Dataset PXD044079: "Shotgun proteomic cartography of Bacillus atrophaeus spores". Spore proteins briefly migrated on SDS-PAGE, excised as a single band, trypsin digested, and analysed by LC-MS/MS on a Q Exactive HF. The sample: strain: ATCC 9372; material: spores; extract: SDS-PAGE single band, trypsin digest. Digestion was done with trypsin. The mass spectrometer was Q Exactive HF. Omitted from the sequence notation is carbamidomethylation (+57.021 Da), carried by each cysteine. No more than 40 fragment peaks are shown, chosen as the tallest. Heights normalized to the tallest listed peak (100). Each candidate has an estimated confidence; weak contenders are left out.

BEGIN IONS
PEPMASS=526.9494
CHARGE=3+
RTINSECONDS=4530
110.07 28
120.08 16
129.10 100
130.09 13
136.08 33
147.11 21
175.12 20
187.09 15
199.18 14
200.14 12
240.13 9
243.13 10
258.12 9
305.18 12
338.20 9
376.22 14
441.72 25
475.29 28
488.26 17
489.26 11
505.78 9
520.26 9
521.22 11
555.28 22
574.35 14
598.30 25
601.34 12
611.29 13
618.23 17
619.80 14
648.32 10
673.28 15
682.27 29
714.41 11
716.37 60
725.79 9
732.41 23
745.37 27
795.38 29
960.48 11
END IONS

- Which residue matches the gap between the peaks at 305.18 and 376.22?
  The observed gap, 71.04, agrees with the residue mass of alanine (A), 71.04.

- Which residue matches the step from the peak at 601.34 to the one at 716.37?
  Spacing 115.03 -> aspartate (D), residue mass 115.03.

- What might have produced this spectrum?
  RVMTLDMGTVVAGTK - 99%

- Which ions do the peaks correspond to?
  y1-H2O+: 129.10
y1-NH3+: 130.09
y1+: 147.11
y3+: 305.18
y7++: 338.20
y4+: 376.22
y5+: 475.29
b4+: 488.26
y6+: 574.35
b5+: 601.34
y8-H2O+: 714.41
b6+: 716.37
y8+: 732.41
y10-H2O+: 960.48